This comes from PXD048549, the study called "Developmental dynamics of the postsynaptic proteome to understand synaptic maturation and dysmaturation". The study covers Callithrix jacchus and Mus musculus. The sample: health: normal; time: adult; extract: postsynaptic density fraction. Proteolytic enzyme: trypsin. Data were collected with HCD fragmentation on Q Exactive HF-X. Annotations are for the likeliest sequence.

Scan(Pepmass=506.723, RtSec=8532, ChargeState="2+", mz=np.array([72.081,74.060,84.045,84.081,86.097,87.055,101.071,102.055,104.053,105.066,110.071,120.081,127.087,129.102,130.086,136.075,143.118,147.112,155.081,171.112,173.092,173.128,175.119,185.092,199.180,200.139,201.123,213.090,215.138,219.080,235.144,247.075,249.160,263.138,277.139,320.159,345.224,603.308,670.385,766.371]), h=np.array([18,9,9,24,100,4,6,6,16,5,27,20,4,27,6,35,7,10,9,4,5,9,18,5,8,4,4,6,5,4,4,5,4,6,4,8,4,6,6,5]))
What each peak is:
ion	m/z
y1	175.119
y5	603.308
y6	766.371
b2	247.075
a2	219.080
imm. E-H2O	84.045
imm. L/I	86.097
imm. E	102.055
imm. M	104.053
imm. Y	136.075
Leading candidate: MDYGEELR
ID confidence: high
Could also be: nothing close
Calculated mass: 1011.4331 Da
Explained intensity: 44%
Cleavages seen: 3 of 7
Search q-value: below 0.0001
Species: Callithrix jacchus
Residues the ladder does not order: M1-D2, G4-L7